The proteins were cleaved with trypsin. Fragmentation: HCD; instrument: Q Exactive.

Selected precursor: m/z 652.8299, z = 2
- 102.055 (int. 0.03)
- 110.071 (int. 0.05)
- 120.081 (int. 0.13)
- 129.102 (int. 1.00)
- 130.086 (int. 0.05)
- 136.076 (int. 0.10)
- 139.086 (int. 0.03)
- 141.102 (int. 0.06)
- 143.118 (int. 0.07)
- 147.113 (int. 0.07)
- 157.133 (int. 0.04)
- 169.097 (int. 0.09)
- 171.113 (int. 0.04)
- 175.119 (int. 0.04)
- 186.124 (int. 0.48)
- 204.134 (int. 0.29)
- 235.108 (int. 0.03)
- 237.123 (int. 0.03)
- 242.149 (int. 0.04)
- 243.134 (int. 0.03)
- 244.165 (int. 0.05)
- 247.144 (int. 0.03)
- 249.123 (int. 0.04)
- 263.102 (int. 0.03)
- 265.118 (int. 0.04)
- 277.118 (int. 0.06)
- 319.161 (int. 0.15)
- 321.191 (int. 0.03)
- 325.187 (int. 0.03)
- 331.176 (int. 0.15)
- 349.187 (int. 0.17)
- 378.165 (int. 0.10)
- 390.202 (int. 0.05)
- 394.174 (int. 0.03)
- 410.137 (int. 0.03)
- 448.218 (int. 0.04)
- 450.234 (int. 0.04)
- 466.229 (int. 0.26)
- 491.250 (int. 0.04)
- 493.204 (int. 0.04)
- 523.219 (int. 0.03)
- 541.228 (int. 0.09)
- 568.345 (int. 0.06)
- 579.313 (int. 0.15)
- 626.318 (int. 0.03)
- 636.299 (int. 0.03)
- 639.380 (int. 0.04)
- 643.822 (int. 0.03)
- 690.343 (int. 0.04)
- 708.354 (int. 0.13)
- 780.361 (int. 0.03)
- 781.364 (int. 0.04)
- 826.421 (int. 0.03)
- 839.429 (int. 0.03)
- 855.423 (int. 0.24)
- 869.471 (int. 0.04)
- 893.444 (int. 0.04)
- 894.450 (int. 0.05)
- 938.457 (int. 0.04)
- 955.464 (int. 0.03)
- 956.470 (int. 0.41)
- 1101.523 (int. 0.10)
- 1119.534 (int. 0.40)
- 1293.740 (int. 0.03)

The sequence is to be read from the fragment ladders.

Taking the precursor at m/z 652.8299 with its charge of 2+, we get a neutral mass of 1303.645 Da.

The y ladder begins at 19.018 (water plus a proton) and is read from the C-terminus:
y1 147.113: +128.095 = K
y2 204.134: +57.021 = G
y3 319.161: +115.027 = D
y4 466.229: +147.068 = F
y5 579.313: +113.084 = L/I
y6 708.354: +129.041 = E
y7 855.423: +147.069 = F
y8 956.470: +101.047 = T
y9 1119.534: +163.064 = Y
Last y -> MH+ (whole peptide): 185.12 = a gap that could be G + K

b ladder as read from the N-terminus, with a proton (1.007) as the base:
b2 186.124: +185.117 = a gap that could be G + K
b3 349.187: +163.063 = Y
b4 450.234: +101.047 = T
b? 839.429: +389.195 = unidentified residues
b? 1101.523: +262.094 = a gap that could be D + F, or M + M
Taking water and the last b ion from MH+ leaves 185.12 = a gap that could be G + K

Together the steps give (185.117 Da)YTFELFDGK, with each open stretch written as its mass. Leu and Ile weigh the same, so both are written L.

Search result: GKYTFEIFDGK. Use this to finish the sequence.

Gap 185.117 -> GK (185.116)
Calculated mass 1303.645 Da; observed 1303.645 Da.

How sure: 99%
Matched peaks:
102.055 imm(E)
120.081 imm(F)
129.102 y1-H2O
130.086 y1-NH3
136.076 imm(Y)
147.113 y1
169.097 b2-NH3
186.124 b2
204.134 y2
235.108 int(FD-CO)
237.123 int(YT-CO)
243.134 int(EI)
249.123 int(TF)
263.102 int(FD)
265.118 int(YT)
277.118 int(FE)
319.161 y3
321.191 a3
331.176 b3-H2O
349.187 b3
378.165 int(TFE)
390.202 int(FEI)
448.218 y4-H2O
450.234 b4
466.229 y4
491.250 int(TFEI)
541.228 int(YTFE)
579.313 y5
643.822 parent-H2O²⁺
690.343 y6-H2O
708.354 y6
839.429 b7
855.423 y7
938.457 y8-H2O
956.470 y8
1101.523 b9
1119.534 y9